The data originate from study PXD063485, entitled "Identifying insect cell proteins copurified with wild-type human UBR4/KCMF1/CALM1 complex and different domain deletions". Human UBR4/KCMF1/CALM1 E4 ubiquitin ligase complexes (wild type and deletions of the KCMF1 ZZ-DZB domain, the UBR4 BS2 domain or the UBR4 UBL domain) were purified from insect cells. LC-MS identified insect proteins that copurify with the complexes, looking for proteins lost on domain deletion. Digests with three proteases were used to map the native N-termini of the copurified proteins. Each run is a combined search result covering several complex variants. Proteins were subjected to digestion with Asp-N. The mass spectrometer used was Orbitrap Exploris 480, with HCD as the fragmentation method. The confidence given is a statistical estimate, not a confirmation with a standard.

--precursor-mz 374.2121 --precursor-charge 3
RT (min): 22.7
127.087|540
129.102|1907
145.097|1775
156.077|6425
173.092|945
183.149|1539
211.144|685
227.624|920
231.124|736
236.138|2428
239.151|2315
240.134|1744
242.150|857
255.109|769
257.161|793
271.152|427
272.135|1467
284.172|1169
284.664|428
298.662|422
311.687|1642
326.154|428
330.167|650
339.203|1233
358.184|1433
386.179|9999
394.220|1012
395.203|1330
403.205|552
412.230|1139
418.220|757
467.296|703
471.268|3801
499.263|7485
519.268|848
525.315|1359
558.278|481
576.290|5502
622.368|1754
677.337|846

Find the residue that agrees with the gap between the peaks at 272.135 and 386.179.
Difference 114.044, in line with asparagine (N) (residue mass 114.043).

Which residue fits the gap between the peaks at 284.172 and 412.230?
Delta = 128.058; match: glutamine (Q) (residue mass 128.059).

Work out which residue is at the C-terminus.
That is histidine (H).

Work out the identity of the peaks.
ion	m/z
y1	156.077
internal IP-CO	183.149
internal IP	211.144
internal IQ	242.150
b2-NH3	255.109
internal QK	257.161
internal RN	271.152
b2	272.135
y2	284.172
b5 2+	298.662
y5 2+	311.687
internal PIQ	339.203
a3	358.184
b3	386.179
y3-H2O	394.220
y3-NH3	395.203
y3	412.230
internal PIQK	467.296
a4	471.268
b4	499.263
y4	525.315
y5	622.368

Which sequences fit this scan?
#1 DRNIPIQKH, 0.99

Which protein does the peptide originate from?
Heat shock protein 30C isoform X1 (LOC113508364, A0A7E5X418), residues 197 to 205; number of other genes with the same peptide: 1.